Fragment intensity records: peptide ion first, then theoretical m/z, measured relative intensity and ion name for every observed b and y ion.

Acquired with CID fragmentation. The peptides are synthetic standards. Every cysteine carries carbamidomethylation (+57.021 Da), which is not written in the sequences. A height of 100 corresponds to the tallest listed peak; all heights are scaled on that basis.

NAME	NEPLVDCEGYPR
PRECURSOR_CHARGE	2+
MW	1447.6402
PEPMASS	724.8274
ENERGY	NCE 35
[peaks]
244.093 2 [b_2]
272.172 7 [y_2]
435.235 2 [y_3]
454.230 1 [b_4]
492.257 3 [y_4]
553.298 7 [b_5]
554.758 2 [y_9++]
603.285 100 [y_10++]
621.299 1 [y_5]
667.806 1 [y_11++]
668.325 2 [b_6]
781.330 4 [y_6]
896.357 16 [y_7]
957.398 2 [b_8]
995.425 6 [y_8]
1014.420 1 [b_9]
1177.483 8 [b_10]
1205.562 16 [y_10]

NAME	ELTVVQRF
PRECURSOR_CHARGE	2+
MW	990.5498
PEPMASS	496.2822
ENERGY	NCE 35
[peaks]
166.086 7 [y_1]
243.134 7 [b_2]
322.187 23 [y_2]
324.695 1 [y_5++]
344.182 5 [b_3]
375.219 9 [y_6++]
413.743 7 [b_7++]
443.250 8 [b_4]
450.246 63 [y_3]
542.318 5 [b_5]
549.314 100 [y_4]
648.383 19 [y_5]
670.377 2 [b_6]
749.430 25 [y_6]
826.478 5 [b_7]

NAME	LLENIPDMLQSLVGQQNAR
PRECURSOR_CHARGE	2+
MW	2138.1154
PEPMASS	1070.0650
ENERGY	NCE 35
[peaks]
470.261 4 [b_4]
488.258 4 [y_4]
583.345 13 [b_5]
616.316 3 [y_5]
673.338 37 [y_6]
772.406 15 [y_7]
778.896 7 [y_14++]
835.438 3 [y_15++]
885.490 7 [y_8]
892.460 3 [y_16++]
926.465 4 [b_8]
956.981 4 [y_17++]
972.522 16 [y_9]
1039.549 6 [b_9]
1100.581 12 [y_10]
1167.608 7 [b_10]
1213.665 9 [y_11]
1254.640 3 [b_11]
1344.705 6 [y_12]
1367.724 7 [b_12]
1459.732 2 [y_13]
1466.792 21 [b_13]
1523.814 2 [b_14]
1556.785 100 [y_14]
1651.872 4 [b_15]
1669.869 3 [y_15]
1779.931 2 [b_16]
1893.974 1 [b_17]
1965.011 2 [b_18]

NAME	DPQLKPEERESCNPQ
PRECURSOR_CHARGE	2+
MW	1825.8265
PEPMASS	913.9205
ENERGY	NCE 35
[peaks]
341.146 1 [b_3]
454.230 3 [b_4]
687.309 1 [y_11++]
735.338 4 [b_12++]
743.851 2 [y_12++]
792.360 3 [b_13++]
808.420 3 [b_7]
840.886 1 [b_14++]
856.407 100 [y_14++]
890.378 1 [y_7]
1019.421 2 [y_8]
1245.516 21 [y_10]
1373.611 3 [y_11]
1486.695 2 [y_12]
1583.712 1 [b_13]

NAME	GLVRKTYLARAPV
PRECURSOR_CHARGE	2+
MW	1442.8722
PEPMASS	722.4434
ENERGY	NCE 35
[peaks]
215.139 5 [y_2]
270.181 2 [b_3]
286.176 2 [y_3]
409.748 3 [b_7++]
426.282 16 [b_4]
442.277 7 [y_4]
501.808 5 [b_9++]
509.806 5 [y_9++]
513.314 12 [y_5]
554.377 7 [b_5]
579.859 100 [b_10++]
587.856 7 [y_10++]
615.378 41 [b_11++]
626.398 12 [y_6]
637.391 9 [y_11++]
655.425 12 [b_6]
663.904 21 [b_12++]
693.933 5 [y_12++]
789.462 17 [y_7]
818.488 3 [b_7]
890.509 31 [y_8]
931.572 10 [b_8]
1002.609 12 [b_9]
1018.604 41 [y_9]
1158.711 3 [b_10]

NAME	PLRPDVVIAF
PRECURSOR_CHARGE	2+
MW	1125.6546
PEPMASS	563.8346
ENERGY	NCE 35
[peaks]
166.086 2 [y_1]
237.123 10 [y_2]
350.207 3 [y_3]
367.245 2 [b_3]
389.235 7 [b_7++]
445.777 48 [b_8++]
449.276 2 [y_4]
481.295 100 [b_9++]
548.344 6 [y_5]
579.325 1 [b_5]
678.393 4 [b_6]
760.424 2 [y_7]
777.462 23 [b_7]
890.546 33 [b_8]
961.583 9 [b_9]

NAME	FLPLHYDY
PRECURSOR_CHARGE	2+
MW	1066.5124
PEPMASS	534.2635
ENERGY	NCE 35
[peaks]
182.081 3 [y_1]
261.160 28 [b_2]
404.187 39 [y_6++]
443.727 2 [b_7++]
597.230 1 [y_4]
608.355 1 [b_5]
710.314 1 [y_5]
807.367 100 [y_6]
886.446 6 [b_7]

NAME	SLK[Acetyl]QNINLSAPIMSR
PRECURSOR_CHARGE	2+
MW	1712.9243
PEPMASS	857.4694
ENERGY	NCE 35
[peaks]
262.151 6 [y_2]
371.229 9 [b_3]
381.202 2 [y_7++]
393.191 11 [y_3]
477.274 2 [b_8++]
499.287 6 [b_4]
506.276 2 [y_4]
520.790 6 [b_9++]
551.308 1 [y_10++]
556.309 4 [b_10++]
603.328 100 [y_5]
604.835 7 [b_11++]
608.329 3 [y_11++]
613.330 10 [b_5]
661.377 1 [b_12++]
672.359 3 [y_12++]
674.365 52 [y_6]
726.414 37 [b_6]
726.898 6 [b_13++]
757.411 26 [y_13++]
761.397 54 [y_7]
770.414 8 [b_14++]
813.953 8 [y_14++]
840.457 31 [b_7]
874.482 14 [y_8]
953.541 29 [b_8]
988.524 50 [y_9]
1040.573 19 [b_9]
1101.609 6 [y_10]
1111.611 33 [b_10]
1215.651 10 [y_11]
1321.747 5 [b_12]
1343.710 16 [y_12]
1452.788 9 [b_13]
1539.820 3 [b_14]

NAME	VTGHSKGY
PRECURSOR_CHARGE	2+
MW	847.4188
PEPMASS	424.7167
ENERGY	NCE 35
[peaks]
182.081 14 [y_1]
198.106 1 [b_4++]
201.123 26 [b_2]
239.103 18 [y_2]
241.622 2 [b_5++]
296.148 14 [y_5++]
305.669 4 [b_6++]
324.659 75 [y_6++]
334.180 2 [b_7++]
367.198 12 [y_3]
375.182 100 [y_7++]
395.204 14 [b_4]
454.230 26 [y_4]
482.236 8 [b_5]
591.289 15 [y_5]
610.331 17 [b_6]
648.310 84 [y_6]
667.352 6 [b_7]
749.358 17 [y_7]

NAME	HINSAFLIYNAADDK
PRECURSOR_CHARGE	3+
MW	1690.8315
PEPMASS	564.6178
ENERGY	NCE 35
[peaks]
183.100 8 [b_3++]
260.124 1 [y_5++]
262.140 7 [y_2]
335.669 6 [b_6++]
377.167 24 [y_3]
392.211 45 [b_7++]
398.677 48 [y_7++]
448.204 48 [y_4]
448.753 90 [b_8++]
455.219 25 [y_8++]
511.761 16 [y_9++]
519.241 13 [y_5]
523.262 10 [b_5]
530.285 40 [b_9++]
585.295 9 [y_10++]
587.306 8 [b_10++]
622.825 34 [b_11++]
633.284 34 [y_6]
658.343 40 [b_12++]
664.330 1 [y_12++]
670.331 31 [b_6]
715.857 9 [b_13++]
773.370 7 [b_14++]
783.415 59 [b_7]
796.347 100 [y_7]
896.499 29 [b_8]
909.431 24 [y_8]
1022.515 2 [y_9]
1059.562 2 [b_9]

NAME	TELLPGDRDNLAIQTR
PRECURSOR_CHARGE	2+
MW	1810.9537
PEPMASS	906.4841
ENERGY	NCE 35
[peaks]
344.182 8 [b_3]
404.225 3 [y_3]
457.266 2 [b_4]
499.251 1 [b_9++]
517.309 4 [y_4]
543.804 67 [y_9++]
588.346 6 [y_5]
601.318 2 [y_10++]
648.333 3 [b_12++]
678.355 25 [y_12++]
701.430 6 [y_6]
726.367 5 [b_7]
734.897 8 [y_13++]
768.904 2 [b_14++]
791.439 100 [y_14++]
815.473 53 [y_7]
855.960 2 [y_15++]
882.468 3 [b_8]
930.500 10 [y_8]
997.495 40 [b_9]
1086.601 5 [y_9]
1111.538 4 [b_10]
1224.622 4 [b_11]
1295.659 20 [b_12]
1355.703 2 [y_12]
1408.743 11 [b_13]
1536.802 4 [b_14]
1637.849 5 [b_15]

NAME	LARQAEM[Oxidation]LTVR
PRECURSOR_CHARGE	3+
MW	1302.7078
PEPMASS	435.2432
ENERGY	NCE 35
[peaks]
175.119 6 [y_1]
185.128 12 [b_2]
235.148 2 [b_4++]
244.663 4 [y_4++]
270.666 6 [b_5++]
274.187 17 [y_2]
318.181 40 [y_5++]
335.188 30 [b_6++]
341.230 6 [b_3]
375.235 82 [y_3]
382.702 6 [y_6++]
408.705 100 [b_7++]
418.221 4 [y_7++]
465.247 15 [b_8++]
469.288 6 [b_4]
482.250 1 [y_8++]
488.319 89 [y_4]
515.771 11 [b_9++]
540.325 15 [b_5]
560.301 74 [y_9++]
595.819 52 [y_10++]
635.354 45 [y_5]
669.368 37 [b_6]
764.397 5 [y_6]
816.403 10 [b_7]

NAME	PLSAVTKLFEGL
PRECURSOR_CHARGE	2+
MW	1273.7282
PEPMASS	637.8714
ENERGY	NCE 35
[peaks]
189.123 2 [y_2]
211.144 14 [b_2]
298.176 12 [b_3]
318.166 5 [y_3]
369.213 18 [b_4]
465.234 11 [y_4]
468.282 39 [b_5]
479.292 2 [b_9++]
532.803 1 [y_10++]
543.813 25 [b_10++]
569.329 19 [b_6]
572.324 11 [b_11++]
578.318 9 [y_5]
589.345 1 [y_11++]
697.424 10 [b_7]
706.413 22 [y_6]
807.461 79 [y_7]
810.508 19 [b_8]
906.529 40 [y_8]
957.577 31 [b_9]
977.567 18 [y_9]
1064.599 100 [y_10]
1086.619 15 [b_10]
1143.641 3 [b_11]
1177.683 5 [y_11]

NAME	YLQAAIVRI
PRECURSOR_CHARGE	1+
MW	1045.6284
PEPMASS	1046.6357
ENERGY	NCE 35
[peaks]
387.271 8 [y_3]
405.213 14 [b_3]
476.250 12 [b_4]
500.355 5 [y_4]
547.287 32 [b_5]
571.393 9 [y_5]
642.430 14 [y_6]
660.372 36 [b_6]
759.440 19 [b_7]
770.488 11 [y_7]
883.572 6 [y_8]
915.541 100 [b_8]